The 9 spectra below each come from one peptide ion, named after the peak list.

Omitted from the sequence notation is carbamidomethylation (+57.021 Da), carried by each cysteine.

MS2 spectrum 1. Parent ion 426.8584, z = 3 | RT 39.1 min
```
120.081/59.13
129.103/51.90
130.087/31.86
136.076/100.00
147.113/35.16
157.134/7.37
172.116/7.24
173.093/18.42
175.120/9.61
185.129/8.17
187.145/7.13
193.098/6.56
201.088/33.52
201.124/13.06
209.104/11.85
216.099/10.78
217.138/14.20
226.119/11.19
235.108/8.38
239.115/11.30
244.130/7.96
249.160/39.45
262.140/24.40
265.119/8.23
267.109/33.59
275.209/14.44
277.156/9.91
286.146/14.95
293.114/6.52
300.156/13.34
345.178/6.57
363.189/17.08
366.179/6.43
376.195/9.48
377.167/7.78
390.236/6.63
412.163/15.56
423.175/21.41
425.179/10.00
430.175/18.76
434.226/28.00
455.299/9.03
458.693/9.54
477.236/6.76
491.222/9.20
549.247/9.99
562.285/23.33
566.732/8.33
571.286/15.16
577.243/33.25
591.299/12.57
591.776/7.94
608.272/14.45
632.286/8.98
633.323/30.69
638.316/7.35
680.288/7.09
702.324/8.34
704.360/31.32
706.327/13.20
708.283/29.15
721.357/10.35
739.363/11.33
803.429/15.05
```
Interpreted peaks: 120.08: immonium F; 129.10: y1-18; 130.09: y1-17; 136.08: immonium Y; 147.11: y1; 173.09: y3-18^2; 209.10: y4-17^2; 239.12: a2; 244.13: y2-18; 262.14: y2; 265.12: int(EY-28); 267.11: b2; 286.15: y5^2; 293.11: int(EY); 345.18: y3-18; 363.19: y3; 412.16: b3-18; 423.18: b6^2; 425.18: int(HATD); 430.18: b3; 434.23: y4; 458.69: b7^2; 549.25: a4; 566.73: b9^2; 571.29: y5; 577.24: b4; 680.29: a5; 702.32: y6; 708.28: b5
Hits:
1. HEYFMHATDK 99%
Bond coverage: 8 of 9

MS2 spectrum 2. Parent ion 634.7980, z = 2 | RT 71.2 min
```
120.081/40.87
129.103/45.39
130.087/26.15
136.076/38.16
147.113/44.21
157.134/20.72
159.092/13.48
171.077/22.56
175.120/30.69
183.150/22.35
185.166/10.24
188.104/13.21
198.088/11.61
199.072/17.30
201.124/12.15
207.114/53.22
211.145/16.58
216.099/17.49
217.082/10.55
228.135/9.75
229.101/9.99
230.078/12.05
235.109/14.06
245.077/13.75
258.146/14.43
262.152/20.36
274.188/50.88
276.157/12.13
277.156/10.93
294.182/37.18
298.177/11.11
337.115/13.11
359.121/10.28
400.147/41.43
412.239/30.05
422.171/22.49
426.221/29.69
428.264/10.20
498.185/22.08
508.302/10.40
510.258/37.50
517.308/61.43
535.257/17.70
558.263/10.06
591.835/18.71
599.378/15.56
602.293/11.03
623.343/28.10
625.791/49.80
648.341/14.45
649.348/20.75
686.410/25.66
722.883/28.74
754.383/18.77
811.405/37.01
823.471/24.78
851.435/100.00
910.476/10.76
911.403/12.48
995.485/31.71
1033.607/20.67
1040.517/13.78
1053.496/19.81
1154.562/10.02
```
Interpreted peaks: 120.08: immonium F; 129.10: y1-18; 130.09: y1-17; 147.11: y1; 188.10: a2; 198.09: b2-18; 199.07: b2-17; 216.10: b2; 277.16: y2-17; 294.18: y2; 400.15: b4-18; 426.22: y7^2; 498.19: b5-17; 510.26: y4; 558.26: int(PMLSE); 623.34: y5; 625.79: p-18^2; 754.38: y6; 851.44: y7; 1053.50: y9
Hits:
1. QSSDPMLSEFK 99%
Bond coverage: 7 of 10

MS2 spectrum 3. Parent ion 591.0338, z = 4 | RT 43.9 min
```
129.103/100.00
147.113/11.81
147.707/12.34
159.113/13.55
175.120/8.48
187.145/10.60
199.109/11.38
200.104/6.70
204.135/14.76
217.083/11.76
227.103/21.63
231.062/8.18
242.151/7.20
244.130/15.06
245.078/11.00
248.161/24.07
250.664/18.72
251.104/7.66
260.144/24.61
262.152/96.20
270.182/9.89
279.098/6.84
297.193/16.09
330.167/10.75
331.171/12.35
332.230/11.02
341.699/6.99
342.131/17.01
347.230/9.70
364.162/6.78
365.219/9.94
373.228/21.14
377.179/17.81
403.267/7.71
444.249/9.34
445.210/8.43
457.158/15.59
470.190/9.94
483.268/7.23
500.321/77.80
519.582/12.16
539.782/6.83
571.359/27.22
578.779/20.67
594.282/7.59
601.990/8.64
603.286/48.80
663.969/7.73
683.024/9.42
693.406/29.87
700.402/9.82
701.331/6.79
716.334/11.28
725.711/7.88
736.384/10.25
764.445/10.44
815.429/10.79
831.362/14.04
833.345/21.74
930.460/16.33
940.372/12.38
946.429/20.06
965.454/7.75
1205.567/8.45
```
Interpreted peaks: 129.10: y1-18; 147.11: y1; 204.14: y2; 242.15: y5-17^2; 250.66: y5^2; 260.14: b2; 297.19: int(PAK); 332.23: y3; 341.70: y7-18^2; 342.13: int(PED); 364.16: int(PEH); 373.23: b3; 403.27: y4; 457.16: int(PEDD); 470.19: int(PEGGE); 500.32: y5; 571.36: y6; 578.78: y11^2; 594.28: b11-18^2; 603.29: b11^2; 700.40: y7; 701.33: y20^3; 716.33: b13^2; 736.38: b6; 815.43: y8; 831.36: b15^2; 930.46: y9; 946.43: y18^2; 1205.57: b11
Hits:
1. MKLPEHPEGGEPEDDEAPAKGK 99%
Bond coverage: 14 of 21

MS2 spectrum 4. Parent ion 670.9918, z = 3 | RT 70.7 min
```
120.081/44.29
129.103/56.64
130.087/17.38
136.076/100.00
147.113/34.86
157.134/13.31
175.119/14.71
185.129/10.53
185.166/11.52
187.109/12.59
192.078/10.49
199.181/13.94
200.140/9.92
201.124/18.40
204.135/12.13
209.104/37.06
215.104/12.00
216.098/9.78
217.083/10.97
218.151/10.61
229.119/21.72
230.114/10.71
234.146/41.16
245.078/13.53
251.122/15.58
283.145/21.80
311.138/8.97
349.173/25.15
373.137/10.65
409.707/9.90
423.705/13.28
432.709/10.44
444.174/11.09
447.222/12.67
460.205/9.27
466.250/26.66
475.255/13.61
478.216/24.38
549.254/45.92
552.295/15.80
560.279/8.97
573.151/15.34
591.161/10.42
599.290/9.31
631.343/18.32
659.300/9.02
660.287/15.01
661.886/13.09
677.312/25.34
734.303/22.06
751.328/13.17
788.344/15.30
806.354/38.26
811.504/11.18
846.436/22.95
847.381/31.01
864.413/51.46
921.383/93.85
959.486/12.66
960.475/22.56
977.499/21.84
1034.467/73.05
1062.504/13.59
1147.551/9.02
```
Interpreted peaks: 129.10: y1-18; 130.09: y1-17; 136.08: immonium Y; 147.11: y1; 201.12: int(DL-28); 216.10: a2; 217.08: int(DT); 229.12: int(DL); 234.15: y2; 245.08: int(DE); 349.17: y3; 373.14: int(DEQ); 423.71: b7-18^2; 432.71: b7^2; 444.17: int(DEQA); 460.21: y4-18; 478.22: y4; 549.25: y5; 659.30: y6-18; 660.29: y6-17; 677.31: y6; 734.30: b6-17; 751.33: b6; 788.34: y7-18; 806.35: y7; 847.38: b7-17; 864.41: b7; 921.38: y8; 959.49: b8-18; 960.48: b8-17; 977.50: b8; 1034.47: y9; 1147.55: y10
Hits:
1. QDTKYDLILDEQAEDSK 99%
Bond coverage: 11 of 16

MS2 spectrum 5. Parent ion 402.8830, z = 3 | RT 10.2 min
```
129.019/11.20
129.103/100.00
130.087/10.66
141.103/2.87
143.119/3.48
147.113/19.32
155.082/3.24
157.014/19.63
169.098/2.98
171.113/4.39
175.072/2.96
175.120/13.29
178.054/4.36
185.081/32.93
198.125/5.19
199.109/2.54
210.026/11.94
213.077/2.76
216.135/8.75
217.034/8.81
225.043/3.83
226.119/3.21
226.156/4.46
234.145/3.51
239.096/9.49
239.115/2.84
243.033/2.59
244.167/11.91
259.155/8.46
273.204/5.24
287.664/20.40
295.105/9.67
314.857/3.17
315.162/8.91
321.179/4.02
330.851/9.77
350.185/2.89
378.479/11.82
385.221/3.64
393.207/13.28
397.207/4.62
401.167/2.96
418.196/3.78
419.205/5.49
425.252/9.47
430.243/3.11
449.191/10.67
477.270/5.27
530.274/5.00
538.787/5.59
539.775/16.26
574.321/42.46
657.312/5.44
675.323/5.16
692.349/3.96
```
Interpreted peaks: 129.10: y1-18; 130.09: y1-17; 147.11: y1; 198.13: b2-18; 199.11: b2-17; 216.14: b2; 234.15: y2; 287.66: y6^2; 321.18: y3; 397.21: p-17^3; 401.17: b4-17; 418.20: b4; 477.27: y5; 539.78: y11^2; 574.32: y6
Hits:
1. KSSDSKPGVSSK 99%
Bond coverage: 8 of 11

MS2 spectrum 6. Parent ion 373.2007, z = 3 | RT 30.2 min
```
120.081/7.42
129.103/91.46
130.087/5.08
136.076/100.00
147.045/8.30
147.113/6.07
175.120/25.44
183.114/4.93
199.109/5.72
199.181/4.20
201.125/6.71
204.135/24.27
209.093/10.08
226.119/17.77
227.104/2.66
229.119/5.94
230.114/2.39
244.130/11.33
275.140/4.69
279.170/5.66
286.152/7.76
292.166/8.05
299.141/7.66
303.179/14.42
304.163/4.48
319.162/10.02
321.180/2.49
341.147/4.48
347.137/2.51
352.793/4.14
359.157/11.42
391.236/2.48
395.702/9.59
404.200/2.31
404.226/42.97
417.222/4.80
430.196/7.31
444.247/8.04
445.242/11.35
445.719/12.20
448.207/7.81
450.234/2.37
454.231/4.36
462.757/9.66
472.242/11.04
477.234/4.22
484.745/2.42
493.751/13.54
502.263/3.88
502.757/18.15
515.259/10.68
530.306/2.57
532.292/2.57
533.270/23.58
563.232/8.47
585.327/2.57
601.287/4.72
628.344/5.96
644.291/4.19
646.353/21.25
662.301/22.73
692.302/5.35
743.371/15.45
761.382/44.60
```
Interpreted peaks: 175.12: y1; 201.13: a2; 229.12: b2; 286.15: y2-17; 303.18: y2; 359.16: int(DKD); 404.23: y3; 444.25: a4; 445.24: y7^2; 454.23: b4-18; 472.24: b4; 493.75: y8-18^2; 502.76: y8^2; 515.26: y4-18; 533.27: y4; 585.33: b5; 628.34: y5-18; 646.35: y5; 743.37: y6-18; 761.38: y6
Hits:
1. LDKDLETQR 99%
Bond coverage: 8 of 8

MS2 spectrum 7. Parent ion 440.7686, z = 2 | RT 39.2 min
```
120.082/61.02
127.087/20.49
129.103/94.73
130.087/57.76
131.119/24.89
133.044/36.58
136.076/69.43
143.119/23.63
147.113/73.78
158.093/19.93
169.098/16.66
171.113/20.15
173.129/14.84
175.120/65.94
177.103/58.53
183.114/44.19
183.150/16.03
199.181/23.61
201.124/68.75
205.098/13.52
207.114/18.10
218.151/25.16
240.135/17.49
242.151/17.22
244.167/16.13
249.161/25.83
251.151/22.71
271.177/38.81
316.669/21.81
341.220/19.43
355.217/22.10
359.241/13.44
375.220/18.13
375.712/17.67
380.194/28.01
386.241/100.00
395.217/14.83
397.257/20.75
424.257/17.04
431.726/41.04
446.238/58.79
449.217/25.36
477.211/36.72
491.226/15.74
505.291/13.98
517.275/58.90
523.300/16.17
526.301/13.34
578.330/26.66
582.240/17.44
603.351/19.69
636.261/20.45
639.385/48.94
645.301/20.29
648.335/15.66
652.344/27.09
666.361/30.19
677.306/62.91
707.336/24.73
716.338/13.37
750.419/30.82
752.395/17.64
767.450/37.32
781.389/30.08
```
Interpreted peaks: 129.10: y1-18; 130.09: y1-17; 147.11: y1; 242.15: b2; 375.22: y6-18^2; 375.71: y6-17^2; 491.23: b4-17; 639.39: y5; 750.42: y6-17; 767.45: y6
Hits:
1. LQEHLIK 85%
Bond coverage: 3 of 6

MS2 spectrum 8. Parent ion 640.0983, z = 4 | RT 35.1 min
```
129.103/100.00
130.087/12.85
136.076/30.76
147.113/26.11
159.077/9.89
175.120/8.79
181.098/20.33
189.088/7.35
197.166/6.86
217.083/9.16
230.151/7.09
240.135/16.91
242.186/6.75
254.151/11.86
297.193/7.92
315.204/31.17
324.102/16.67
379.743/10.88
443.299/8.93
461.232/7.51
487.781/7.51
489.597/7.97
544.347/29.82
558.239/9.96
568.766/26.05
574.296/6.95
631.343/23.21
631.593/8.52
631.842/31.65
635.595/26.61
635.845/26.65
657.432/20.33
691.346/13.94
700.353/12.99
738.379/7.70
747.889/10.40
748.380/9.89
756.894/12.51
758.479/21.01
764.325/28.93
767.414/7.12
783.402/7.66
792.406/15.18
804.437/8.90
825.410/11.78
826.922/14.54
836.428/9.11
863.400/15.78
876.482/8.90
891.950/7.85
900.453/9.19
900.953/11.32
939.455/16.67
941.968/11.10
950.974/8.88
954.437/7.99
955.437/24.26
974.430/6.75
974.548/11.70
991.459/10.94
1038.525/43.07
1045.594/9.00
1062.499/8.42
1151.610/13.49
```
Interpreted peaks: 129.10: y1-18; 130.09: y1-17; 147.11: y1; 159.08: int(AS); 189.09: int(SE-28); 217.08: int(SE); 230.15: a2; 240.14: b2-18; 297.19: y3-18; 315.20: y3; 379.74: y7^2; 443.30: y4; 487.78: y9^2; 544.35: y5; 635.60: p-18^4; 635.85: p-17^4; 657.43: y6; 691.35: b12-18^2; 700.35: b12^2; 747.89: b13-18^2; 756.89: b13^2; 758.48: y7; 767.41: y21^3; 783.40: b14-18^2; 792.41: b14^2; 826.92: b15-18^2; 900.45: b16^2; 900.95: b16^2+i; 941.97: b17-18^2; 950.97: b17^2; 974.55: y9; 1045.59: y10
Hits:
1. EKENTNKRPSQSIASETLTKPAK 90%
Bond coverage: 10 of 22

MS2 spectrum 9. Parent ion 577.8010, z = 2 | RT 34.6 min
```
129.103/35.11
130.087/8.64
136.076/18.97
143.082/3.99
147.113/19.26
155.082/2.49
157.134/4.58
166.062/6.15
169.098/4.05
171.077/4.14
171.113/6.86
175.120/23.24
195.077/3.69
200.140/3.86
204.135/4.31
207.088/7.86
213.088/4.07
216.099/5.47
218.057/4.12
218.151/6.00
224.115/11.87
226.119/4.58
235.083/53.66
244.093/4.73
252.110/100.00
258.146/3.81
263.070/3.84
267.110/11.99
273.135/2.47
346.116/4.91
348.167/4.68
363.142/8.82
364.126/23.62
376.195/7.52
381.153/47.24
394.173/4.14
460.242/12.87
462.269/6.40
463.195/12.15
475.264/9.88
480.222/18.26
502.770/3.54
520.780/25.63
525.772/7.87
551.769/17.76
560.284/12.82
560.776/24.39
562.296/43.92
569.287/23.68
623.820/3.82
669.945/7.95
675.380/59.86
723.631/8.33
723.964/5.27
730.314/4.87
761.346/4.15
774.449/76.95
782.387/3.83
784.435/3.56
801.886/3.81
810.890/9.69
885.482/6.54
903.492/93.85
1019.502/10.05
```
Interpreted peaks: 175.12: y1; 224.12: a2; 235.08: b2-17; 252.11: b2; 267.11: int(HE); 273.14: y5-17^2; 363.14: b3-18; 364.13: b3-17; 376.20: y3; 381.15: b3; 463.20: b4-17; 475.26: y4; 480.22: b4; 520.78: y9^2; 562.30: y5; 569.29: p-17^2; 675.38: y6; 774.45: y7; 885.48: y8-18; 903.49: y8
Hits:
1. NHEVLSVSNR 99%
Bond coverage: 8 of 9

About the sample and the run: The origin of the sample is Homo sapiens. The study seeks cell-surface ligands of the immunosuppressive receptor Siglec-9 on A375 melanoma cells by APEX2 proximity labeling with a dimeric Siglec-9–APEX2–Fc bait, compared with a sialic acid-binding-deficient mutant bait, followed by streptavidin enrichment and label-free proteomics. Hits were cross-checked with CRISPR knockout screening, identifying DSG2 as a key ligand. Recorded for this sample: strain: A375 melanoma cell line; material: cells; extract: streptavidin enrichment of biotinylated proteins. The protease here was trypsin. Spectra were acquired by HCD fragmentation; the instrument was Q Exactive.